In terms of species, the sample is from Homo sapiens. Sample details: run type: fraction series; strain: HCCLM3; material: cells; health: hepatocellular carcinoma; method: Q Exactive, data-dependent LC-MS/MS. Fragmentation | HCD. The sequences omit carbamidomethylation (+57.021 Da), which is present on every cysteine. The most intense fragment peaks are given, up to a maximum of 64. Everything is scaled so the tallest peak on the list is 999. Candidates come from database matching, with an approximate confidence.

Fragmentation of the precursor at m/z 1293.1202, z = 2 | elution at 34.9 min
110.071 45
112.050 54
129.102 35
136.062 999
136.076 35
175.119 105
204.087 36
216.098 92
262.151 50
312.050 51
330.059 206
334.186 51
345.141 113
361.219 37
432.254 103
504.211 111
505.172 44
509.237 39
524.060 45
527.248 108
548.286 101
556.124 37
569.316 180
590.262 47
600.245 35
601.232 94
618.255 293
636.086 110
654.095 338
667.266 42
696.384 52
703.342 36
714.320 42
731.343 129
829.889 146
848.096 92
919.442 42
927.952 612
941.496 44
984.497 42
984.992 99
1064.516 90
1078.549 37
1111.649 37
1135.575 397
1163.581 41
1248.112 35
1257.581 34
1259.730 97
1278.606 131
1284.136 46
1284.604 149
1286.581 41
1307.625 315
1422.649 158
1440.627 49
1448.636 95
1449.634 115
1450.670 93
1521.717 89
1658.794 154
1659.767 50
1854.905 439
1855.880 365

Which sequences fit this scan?
SQECLIPVHVDGDGHCLVHAVSR
Assignment confidence: 99%

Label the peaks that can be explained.
y1 175.119, y2 262.151, y3 361.219, y4 432.254, y5 569.316, y8 941.496, y9 1078.549, y10 1135.575, y12 1307.625, y13 1422.649, y14 1521.717, y15 1658.794, y15^2 829.889, y17 1854.905, y17^2 927.952, y18^2 984.497, b2 216.098, b3 345.141, b4 505.172, b5 618.255, b6 731.343, b9 1064.516, b10 1163.581, b11 1278.606, b13 1450.670, y17-NH3^2 919.442, b5-H2O 600.245, b5-NH3 601.232, b6-NH3 714.320, a5 590.262, a6 703.342, precursor-NH3^2 1284.604, internal-PVH 334.186, internal-PVHVD 548.286, immonium H 110.071

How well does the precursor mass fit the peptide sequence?
Expected m/z 1293.1210; deviation -0.6 ppm.

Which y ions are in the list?
y1, y2, y3, y4, y5, y8, y9, y10, y12, y13, y14, y15, y17 and y18.

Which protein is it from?
Deubiquitinating protein VCPIP1 (VCPIP1, Q96JH7), residues 204 to 226.